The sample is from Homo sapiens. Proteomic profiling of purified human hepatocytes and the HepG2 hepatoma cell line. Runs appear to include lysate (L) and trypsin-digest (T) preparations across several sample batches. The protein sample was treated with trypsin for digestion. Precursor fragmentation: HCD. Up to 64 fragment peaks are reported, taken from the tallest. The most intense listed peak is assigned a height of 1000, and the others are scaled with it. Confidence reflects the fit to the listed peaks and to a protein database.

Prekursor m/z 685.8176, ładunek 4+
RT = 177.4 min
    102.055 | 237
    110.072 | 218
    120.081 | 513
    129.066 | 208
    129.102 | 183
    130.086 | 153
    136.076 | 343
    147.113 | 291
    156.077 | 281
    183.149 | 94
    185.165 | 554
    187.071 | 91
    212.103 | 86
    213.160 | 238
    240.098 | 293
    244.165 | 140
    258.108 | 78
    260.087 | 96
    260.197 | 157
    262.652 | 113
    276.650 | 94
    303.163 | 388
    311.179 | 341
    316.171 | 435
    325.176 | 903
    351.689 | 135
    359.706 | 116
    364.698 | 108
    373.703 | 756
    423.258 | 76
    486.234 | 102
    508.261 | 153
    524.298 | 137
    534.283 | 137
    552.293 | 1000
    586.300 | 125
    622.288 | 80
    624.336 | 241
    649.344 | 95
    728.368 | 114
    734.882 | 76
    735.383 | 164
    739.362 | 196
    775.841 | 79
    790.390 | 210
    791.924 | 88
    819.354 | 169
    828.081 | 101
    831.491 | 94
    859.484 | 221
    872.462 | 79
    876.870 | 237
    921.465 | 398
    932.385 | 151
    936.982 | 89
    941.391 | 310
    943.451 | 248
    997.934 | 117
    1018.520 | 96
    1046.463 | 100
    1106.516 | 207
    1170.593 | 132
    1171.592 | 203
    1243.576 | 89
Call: FRFTPPLEDSC(+57.02)FHYGFN(+0.98)SNYLK (probable, 95%)
PTMs: carbamidomethylation on C11 and deamidation on N17
Elemental formula: C128H174N30O36S
Precursor error: -0.5 ppm
Explained intensity: 61%
Organism: Homo sapiens
Observed mass: 2739.241 Da
Residues the ladder does not order: F1-T4, C11-F12, G15-F16, S18-N19
Matched peaks:
m/z 147.113: y1
m/z 260.197: y2
m/z 423.258: y3
m/z 624.336: y5
m/z 739.362: y6
m/z 943.451: y8
m/z 1106.516: y9
m/z 1243.576: y10
m/z 622.288: y10^2
m/z 775.841: y12^2
m/z 819.354: y13^2
m/z 876.870: y14^2
m/z 941.391: y15^2
m/z 997.934: y16^2
m/z 1046.463: y17^2
m/z 552.293: b4
m/z 276.650: b4^2
m/z 649.344: b5
m/z 325.176: b5^2
m/z 373.703: b6^2
m/z 859.484: b7
m/z 129.102: y1-18
m/z 130.086: y1-17
m/z 932.385: y15-18^2
m/z 534.283: b4-18
m/z 316.171: b5-18^2
m/z 364.698: b6-18^2
m/z 524.298: a4
m/z 831.491: a7
m/z 102.055: imm E
m/z 110.072: imm H
m/z 120.081: imm F
m/z 136.076: imm Y